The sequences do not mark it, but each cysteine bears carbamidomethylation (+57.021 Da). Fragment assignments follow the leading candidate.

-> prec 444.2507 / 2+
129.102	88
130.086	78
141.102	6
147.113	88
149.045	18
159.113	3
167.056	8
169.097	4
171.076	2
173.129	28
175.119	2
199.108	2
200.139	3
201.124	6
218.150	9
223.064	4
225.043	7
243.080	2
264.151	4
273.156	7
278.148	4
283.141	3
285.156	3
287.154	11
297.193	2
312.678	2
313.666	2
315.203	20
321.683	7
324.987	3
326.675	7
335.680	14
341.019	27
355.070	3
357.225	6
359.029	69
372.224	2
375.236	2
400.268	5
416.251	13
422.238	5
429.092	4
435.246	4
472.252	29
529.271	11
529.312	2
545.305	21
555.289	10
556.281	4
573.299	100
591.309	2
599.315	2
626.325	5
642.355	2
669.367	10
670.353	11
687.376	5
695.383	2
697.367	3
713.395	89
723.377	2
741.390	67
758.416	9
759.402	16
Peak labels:
| m/z | ion |
|---|---|
| 129.102 | y1-18 |
| 130.086 | y1-17 |
| 141.102 | int(PA-28) |
| 147.113 | y1 |
| 169.097 | int(PA) |
| 173.129 | a2 |
| 199.108 | int(TP) |
| 200.139 | y2-18 |
| 201.124 | b2 |
| 218.150 | y2 |
| 278.148 | b5-18(2+) |
| 287.154 | b5(2+) |
| 297.193 | y3-18 |
| 315.203 | y3 |
| 326.675 | b6-18(2+) |
| 335.680 | b6(2+) |
| 357.225 | b3 |
| 416.251 | y4 |
| 435.246 | p-18(2+) |
| 472.252 | b4 |
| 545.305 | a5 |
| 555.289 | b5-18 |
| 573.299 | b5 |
| 642.355 | a6 |
| 669.367 | y6-18 |
| 670.353 | b6 |
| 687.376 | y6 |
| 713.395 | a7 |
| 723.377 | b7-18 |
| 741.390 | b7 |
Putative peptide: SIRDTPAK
Confidence in the match: near certain
Modifications: none
Formula: C37H66N12O13
Precursor mass error: -0.4 ppm
Share of listed intensity explained: 75%
Cleavages seen: 6 of 7
Protein match: Nucleophosmin (NPM1, P06748)
Precursor neutral mass: 886.487 Da
Order not shown by the fragments: S1-I2

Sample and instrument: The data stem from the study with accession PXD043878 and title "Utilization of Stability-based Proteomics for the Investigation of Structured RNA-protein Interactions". The biological source of the sample is Homo sapiens. The sample: strain: LNCaP; material: nuclear lysate. Peptides were produced with trypsin as the protease. Precursors were fragmented using HCD; instrument: Orbitrap Exploris 480.